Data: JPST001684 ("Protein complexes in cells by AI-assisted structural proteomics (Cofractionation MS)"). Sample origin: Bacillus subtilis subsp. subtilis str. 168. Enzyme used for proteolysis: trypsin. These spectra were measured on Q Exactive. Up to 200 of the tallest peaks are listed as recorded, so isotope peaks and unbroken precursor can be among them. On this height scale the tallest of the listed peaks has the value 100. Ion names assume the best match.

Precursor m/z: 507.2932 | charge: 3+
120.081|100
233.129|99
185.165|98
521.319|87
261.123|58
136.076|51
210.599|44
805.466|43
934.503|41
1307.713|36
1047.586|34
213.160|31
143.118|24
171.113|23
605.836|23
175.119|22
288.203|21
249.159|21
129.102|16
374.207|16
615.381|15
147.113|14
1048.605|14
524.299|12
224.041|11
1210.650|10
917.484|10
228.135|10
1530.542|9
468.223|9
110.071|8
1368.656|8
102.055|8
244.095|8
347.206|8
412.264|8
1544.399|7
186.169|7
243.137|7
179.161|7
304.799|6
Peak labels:
102.055	imm. E
120.081	imm. F
129.102	y1-H2O
136.076	imm. Y
143.118	int. GI-CO
147.113	y1
171.113	int. GI
185.165	a2
186.169	a2 iso1
213.160	b2
228.135	int. GIG
233.129	int. PY-CO
261.123	int. PY
374.207	int. LPY
521.319	y4
524.299	y9²⁺
605.836	y10²⁺
805.466	y7
917.484	y8-NH3
934.503	y8
1047.586	y9
1210.650	y10
1307.713	y11
Suggested sequence: VLPYLENGIGFR(me)K, good, 85%
Molecular formula: C72H114N18O18 | Precursor mass error: +1.3 ppm | Intensity explained: 79% | Cleavages seen: 7 of 12 | Protein match: DNA-directed RNA polymerase subunit beta (rpoB, P37870) | Taxon: Bacillus subtilis | Order taken from the database: V1-L2, N7-I9, G10-R12